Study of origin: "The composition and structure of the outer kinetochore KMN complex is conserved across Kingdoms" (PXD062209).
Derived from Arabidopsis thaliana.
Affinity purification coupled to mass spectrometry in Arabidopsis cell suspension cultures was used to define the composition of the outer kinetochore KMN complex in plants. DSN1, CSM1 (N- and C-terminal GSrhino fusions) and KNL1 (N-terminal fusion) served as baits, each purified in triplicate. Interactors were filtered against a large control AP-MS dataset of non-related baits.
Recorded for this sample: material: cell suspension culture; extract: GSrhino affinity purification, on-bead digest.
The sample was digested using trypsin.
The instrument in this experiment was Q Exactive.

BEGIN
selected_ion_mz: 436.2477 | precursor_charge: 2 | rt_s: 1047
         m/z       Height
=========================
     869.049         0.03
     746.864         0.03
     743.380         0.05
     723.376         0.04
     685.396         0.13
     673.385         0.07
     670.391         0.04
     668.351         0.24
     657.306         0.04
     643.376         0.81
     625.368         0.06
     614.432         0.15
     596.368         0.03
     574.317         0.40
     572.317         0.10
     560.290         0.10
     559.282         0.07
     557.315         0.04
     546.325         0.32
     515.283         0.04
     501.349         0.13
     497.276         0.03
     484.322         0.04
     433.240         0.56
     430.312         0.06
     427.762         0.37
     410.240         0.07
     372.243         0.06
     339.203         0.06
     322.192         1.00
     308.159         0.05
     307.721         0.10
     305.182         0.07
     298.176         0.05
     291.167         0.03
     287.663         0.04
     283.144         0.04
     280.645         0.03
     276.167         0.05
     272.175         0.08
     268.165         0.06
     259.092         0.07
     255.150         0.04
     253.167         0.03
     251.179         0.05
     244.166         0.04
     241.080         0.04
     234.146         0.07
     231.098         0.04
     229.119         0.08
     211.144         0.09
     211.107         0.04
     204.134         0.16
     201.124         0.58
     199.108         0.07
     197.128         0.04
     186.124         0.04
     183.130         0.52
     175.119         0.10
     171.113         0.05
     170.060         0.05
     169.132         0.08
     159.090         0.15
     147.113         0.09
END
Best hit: EVPLGAASK
Certainty: 98%
Lower-ranked matches: none
Chemical formula: C38H66N10O13; Monoisotopic mass: 870.4811 Da; Error: -0.3 ppm; Matched intensity: 51%; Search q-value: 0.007; Neutral mass: 870.481 Da; Stretches of unproven order: E1-V2, G5-A6
Identified fragments: 147.113 -> y1; 169.132 -> int(VP-CO); 171.113 -> int(LG); 197.128 -> int(VP); 201.124 -> a2; 211.107 -> b2-H2O; 211.144 -> int(PL); 229.119 -> b2; 234.146 -> y2; 268.165 -> int(PLG); 298.176 -> a3; 305.182 -> y3; 308.159 -> b3-H2O; 322.192 -> y7^2; 339.203 -> int(PLGA); 410.240 -> int(PLGAA); 433.240 -> y5; 497.276 -> int(PLGAAS); 546.325 -> y6; 625.368 -> y7-H2O; 643.376 -> y7